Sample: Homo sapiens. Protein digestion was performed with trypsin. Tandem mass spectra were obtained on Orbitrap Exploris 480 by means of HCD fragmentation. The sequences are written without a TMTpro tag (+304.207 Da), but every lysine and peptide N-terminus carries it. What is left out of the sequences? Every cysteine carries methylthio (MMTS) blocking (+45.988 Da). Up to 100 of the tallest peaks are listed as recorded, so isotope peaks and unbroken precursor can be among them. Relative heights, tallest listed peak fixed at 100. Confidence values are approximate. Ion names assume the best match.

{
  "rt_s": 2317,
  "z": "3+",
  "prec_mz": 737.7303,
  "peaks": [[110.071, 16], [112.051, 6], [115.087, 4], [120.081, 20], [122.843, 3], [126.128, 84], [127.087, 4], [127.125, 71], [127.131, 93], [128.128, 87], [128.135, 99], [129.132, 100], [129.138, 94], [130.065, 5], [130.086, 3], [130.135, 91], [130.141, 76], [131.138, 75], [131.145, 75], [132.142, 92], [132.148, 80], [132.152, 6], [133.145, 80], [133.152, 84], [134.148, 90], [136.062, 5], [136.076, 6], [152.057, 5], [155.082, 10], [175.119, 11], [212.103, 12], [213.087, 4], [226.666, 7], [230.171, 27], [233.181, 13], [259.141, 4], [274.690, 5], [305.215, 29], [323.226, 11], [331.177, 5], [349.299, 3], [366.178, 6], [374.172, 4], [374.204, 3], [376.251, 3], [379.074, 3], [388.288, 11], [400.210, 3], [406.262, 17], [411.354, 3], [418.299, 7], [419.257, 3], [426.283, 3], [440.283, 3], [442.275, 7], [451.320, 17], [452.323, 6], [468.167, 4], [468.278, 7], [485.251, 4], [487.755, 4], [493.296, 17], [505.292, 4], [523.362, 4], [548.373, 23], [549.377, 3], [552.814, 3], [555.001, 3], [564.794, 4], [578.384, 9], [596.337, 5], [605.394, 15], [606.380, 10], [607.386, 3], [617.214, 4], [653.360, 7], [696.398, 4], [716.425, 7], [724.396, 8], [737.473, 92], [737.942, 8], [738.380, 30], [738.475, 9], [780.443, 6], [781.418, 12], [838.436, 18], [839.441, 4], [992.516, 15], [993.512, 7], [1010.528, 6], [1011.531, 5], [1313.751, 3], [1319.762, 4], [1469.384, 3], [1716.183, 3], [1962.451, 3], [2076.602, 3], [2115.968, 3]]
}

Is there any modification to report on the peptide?
No reportable modification.

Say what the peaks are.
451.320 y1 +K, 548.373 y2 +P, 274.690 y2 2+, 605.394 y3 +G, 468.278 b1 +Y, 596.337 b2 +Q, 653.360 b3 +G, 724.396 b4 +A, 781.418 b5 +G, 838.436 b6 +G, 992.516 b8 +PG, 716.425 y4-NH3, 440.283 a1, 696.398 a4, 212.103 internal-GGP, 366.178 internal-PGPGG, 120.081 imm F, 136.076 imm Y, 305.215 intact tag, 126.128 reporter, 127.125 reporter, 127.131 reporter, 128.128 reporter, 128.135 reporter, 129.132 reporter, 129.138 reporter, 130.135 reporter, 130.141 reporter, 131.138 reporter, 131.145 reporter, 132.142 reporter, 132.148 reporter, 132.152 reporter, 133.145 reporter, 133.152 reporter, 134.148 reporter, 452.323 y1 isotope, 549.377 y2 isotope, 839.441 b6 isotope, 993.512 b8 isotope

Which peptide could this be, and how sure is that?
YQGAGGPGPGGFGAQGPK
Probability correct: 99%
Competing matches: n/a

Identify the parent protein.
Heat shock 70 kDa protein 1A (HSPA1A, P0DMV8), residues 611 to 628.

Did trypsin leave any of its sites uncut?
Missed sites: 0.